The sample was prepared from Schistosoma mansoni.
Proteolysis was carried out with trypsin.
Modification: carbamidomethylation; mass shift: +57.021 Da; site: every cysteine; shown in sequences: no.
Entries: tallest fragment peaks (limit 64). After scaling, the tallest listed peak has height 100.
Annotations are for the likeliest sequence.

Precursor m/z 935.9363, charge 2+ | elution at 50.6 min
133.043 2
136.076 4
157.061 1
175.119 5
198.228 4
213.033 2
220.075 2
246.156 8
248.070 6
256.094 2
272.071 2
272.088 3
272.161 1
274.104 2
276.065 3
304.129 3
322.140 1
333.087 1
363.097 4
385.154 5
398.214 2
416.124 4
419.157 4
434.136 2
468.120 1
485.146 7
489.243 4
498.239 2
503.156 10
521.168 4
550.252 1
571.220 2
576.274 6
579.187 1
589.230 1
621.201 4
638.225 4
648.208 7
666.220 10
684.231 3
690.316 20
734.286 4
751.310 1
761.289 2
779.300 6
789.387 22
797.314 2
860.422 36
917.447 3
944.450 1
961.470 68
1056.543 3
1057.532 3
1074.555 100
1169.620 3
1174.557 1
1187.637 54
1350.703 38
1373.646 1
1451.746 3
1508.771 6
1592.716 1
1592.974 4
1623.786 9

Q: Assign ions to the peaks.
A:
mz,ion
175.119,y(1) +R
246.156,y(2) +A
489.243,y(5) +GGE
576.274,y(6) +S
690.316,y(7) +N
789.387,y(8) +V
860.422,y(9) +A
961.470,y(10) +T
1074.555,y(11) +L
1187.637,y(12) +I
1350.703,y(13) +Y
1451.746,y(14) +T
1508.771,y(15) +G
1623.786,y(16) +D
248.070,b(2) +SC
363.097,b(3) +D
521.168,b(5) +GT
684.231,b(6) +Y
797.314,b(7) +I
944.450,y(10)-17
1056.543,y(11)-18
1057.532,y(11)-17
1169.620,y(12)-18
503.156,b(5)-18
666.220,b(6)-18
779.300,b(7)-18
220.075,a(2)
256.094,internal DGT-18
272.161,internal TAV
274.104,internal DGT
276.065,internal CD
304.129,internal GTY-18
322.140,internal GTY
333.087,internal CDG
434.136,internal CDGT
133.043,C(cam) immonium
136.076,Y immonium

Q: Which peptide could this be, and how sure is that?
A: SCDGTYILTAVNSGGEAR
Match confidence: almost certain, 99%